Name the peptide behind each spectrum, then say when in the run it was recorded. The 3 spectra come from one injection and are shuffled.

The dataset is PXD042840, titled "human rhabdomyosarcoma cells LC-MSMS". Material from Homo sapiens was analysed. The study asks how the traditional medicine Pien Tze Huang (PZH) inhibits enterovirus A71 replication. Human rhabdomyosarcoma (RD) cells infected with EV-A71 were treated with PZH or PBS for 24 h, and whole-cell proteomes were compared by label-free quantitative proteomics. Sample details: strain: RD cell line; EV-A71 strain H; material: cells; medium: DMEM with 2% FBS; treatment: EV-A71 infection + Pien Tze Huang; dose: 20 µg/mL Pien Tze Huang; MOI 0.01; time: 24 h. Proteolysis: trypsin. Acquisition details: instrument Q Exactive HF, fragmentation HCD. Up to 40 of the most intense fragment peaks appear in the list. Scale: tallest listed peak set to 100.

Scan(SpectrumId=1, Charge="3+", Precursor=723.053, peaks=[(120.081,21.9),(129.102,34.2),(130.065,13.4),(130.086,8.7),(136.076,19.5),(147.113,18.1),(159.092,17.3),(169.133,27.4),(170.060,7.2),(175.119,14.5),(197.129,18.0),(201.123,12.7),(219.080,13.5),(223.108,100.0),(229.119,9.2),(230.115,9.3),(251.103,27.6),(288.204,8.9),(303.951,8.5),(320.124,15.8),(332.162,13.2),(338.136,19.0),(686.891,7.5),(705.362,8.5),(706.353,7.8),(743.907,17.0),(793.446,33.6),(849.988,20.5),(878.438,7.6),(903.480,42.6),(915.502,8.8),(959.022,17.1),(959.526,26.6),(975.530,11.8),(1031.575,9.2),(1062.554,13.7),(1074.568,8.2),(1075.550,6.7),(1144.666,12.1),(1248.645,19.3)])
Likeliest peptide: SYSMIVNN[+0.9840]LLKPISVEGSSK (confidence 85%); or SYSMIVN[+0.9840]NLLKPISVEGSSK (confidence 15%)
Too few site-determining ions to place the modification firmly.
Ion assignments, assuming the first: {"y(1)": 147.113, "y(9)": 903.480, "y(10)": 1031.575, "y(11)": 1144.666, "y(13)^2": 686.891, "y(14)^2": 743.907, "y(15)^2": 793.446, "y(16)^2": 849.988, "y(17)^2": 915.502, "y(18)^2": 959.022, "b(2)": 251.103, "b(3)": 338.136, "y(1)-18": 129.102, "y(1)-17": 130.086, "b(3)-18": 320.124, "a(2)": 223.108, "int. IS": 201.123, "int. SM": 219.080, "int. N[+0.9840]L": 229.119, "int. SMI": 332.162, "imm(Y)": 136.076, "y(18)^2 iso1": 959.526}
Eluted at 63.6 min

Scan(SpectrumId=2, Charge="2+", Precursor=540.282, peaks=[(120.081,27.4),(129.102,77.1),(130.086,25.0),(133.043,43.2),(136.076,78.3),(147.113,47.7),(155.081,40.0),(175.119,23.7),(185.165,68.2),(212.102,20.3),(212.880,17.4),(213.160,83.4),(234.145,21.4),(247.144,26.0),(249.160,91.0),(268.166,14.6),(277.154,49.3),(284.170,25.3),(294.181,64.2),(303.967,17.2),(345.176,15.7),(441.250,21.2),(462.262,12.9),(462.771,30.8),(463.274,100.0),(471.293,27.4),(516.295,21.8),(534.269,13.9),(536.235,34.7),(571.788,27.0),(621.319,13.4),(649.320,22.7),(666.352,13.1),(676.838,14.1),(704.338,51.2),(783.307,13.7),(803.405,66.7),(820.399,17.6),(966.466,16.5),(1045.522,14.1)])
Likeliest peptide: LYVSDAFHK (confidence 99%)
Ion assignments: {"y(1)": 147.113, "y(2)": 284.170, "y(6)": 704.338, "y(7)": 803.405, "y(8)": 966.466, "b(2)": 277.154, "b(6)": 649.320, "y(1)-18": 129.102, "y(1)-17": 130.086, "a(2)": 249.160, "imm(F)": 120.081, "imm(Y)": 136.076}
Eluted at 33.4 min

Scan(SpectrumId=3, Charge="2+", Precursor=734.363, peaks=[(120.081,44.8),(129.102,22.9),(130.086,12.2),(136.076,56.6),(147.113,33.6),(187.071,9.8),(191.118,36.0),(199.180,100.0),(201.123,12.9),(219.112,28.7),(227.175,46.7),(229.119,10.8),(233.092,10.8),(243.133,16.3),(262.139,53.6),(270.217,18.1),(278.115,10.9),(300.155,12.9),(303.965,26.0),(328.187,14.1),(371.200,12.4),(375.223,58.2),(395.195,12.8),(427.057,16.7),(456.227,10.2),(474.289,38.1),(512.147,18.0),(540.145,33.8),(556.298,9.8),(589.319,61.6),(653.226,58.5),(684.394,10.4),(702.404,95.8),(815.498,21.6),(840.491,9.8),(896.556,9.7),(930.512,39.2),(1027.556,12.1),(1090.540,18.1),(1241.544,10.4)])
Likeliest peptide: LIC[+47.9847]C[+57.0215]DILDVLDK (confidence 90%)
Ion assignments: {"y(1)": 147.113, "y(2)": 262.139, "y(3)": 375.223, "y(4)": 474.289, "y(5)": 589.319, "y(6)": 702.404, "y(8)": 930.512, "y(9)": 1090.540, "y(10)": 1241.544, "b(2)": 227.175, "b(5)": 653.226, "y(1)-18": 129.102, "y(1)-17": 130.086, "y(6)-18": 684.394, "a(2)": 199.180, "int. DI-28": 201.123, "int. DI": 229.119, "int. LDV": 328.187, "int. C[+47.9847]C[+57.0215]D": 427.057, "int. IC[+47.9847]C[+57.0215]D": 540.145}
Eluted at 72.4 min